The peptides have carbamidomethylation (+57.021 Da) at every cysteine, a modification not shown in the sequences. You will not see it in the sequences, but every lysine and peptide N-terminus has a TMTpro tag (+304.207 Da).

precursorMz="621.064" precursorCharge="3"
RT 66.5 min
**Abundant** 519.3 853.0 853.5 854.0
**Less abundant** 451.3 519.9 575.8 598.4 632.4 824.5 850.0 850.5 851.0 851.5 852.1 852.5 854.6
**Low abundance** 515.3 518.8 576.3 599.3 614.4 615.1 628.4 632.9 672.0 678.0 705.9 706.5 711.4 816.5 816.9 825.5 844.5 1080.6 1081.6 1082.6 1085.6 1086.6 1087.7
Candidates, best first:
1. GQKDLLFK	near certain, 98%
Modified residues: only the fixed ones
Monoisotopic mass: 1860.1655 Da
Matched intensity: 30%
Bond coverage: 4 of 7
Fragment ions: y1 = 451.3 | b4(2+) = 519.3 | b5(2+) = 575.8 | y2 = 598.4 | y2 iso1 = 599.3 | prec-18(3+) = 615.1 | b6(2+) = 632.4 | b7(2+) = 705.9 | y3 = 711.4 | y4 = 824.5 | y4 iso1 = 825.5

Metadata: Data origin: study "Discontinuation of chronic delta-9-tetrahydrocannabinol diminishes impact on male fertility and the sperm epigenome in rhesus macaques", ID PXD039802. Sample species: Macaca mulatta. Sample details: run type: fraction series; material: seminal fluid; mixed conditions: pre-THC, moderate THC, heavy THC and post-discontinuation samples plus pooled reference. Cleaved with trypsin. Which instrument? Orbitrap Fusion. Low-resolution MS/MS; allow 0.5 m/z on fragment masses.